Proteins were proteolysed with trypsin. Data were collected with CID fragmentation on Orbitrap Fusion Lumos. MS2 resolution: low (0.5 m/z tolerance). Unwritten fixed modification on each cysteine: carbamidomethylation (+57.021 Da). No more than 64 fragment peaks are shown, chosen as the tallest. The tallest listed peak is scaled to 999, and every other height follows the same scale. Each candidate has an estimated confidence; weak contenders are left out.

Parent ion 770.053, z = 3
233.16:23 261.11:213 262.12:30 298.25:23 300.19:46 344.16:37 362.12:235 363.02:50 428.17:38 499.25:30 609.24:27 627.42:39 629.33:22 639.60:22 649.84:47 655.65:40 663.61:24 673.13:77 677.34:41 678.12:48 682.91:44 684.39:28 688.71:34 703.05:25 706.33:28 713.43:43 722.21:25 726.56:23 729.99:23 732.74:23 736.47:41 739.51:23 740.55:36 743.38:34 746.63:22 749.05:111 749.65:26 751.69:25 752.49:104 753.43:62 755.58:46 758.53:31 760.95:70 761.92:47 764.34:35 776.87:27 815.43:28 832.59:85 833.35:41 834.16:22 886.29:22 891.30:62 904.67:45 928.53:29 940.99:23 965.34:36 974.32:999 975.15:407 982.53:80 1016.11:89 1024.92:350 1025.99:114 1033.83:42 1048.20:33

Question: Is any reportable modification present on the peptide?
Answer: Yes - oxidation on M1.

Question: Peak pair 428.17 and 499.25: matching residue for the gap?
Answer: The match is alanine (A): gap 71.08, residue mass 71.04.

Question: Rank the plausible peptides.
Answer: M[+15.9949]LTPSVIAQVNHDMAGQAPSPK, 99%

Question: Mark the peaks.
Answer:
a_2	233.16
b_2	261.11
b_3-H2O	344.16
b_3	362.12
b_3 M+1	363.02
y_4	428.17
y_5	499.25
y_7	684.39
b_7	758.53
y_16²⁺ or b_16-H2O²⁺	832.59
y_9	886.29
b_18²⁺	940.99
y_19²⁺	974.32
y_20²⁺	1024.92

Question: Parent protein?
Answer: Transcription termination/antitermination protein NusG (nusG, U1EU03), residues 226 to 247.

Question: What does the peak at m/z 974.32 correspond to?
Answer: Ion: y_19²⁺. m/z: 974.32. Corresponds to the last 19 residues (PSVIAQVNHDMAGQAPSPK), charge 2+.

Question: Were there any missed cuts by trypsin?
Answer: Missed cleavages: none.

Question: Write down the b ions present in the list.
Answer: b2, b3, b7 and b18.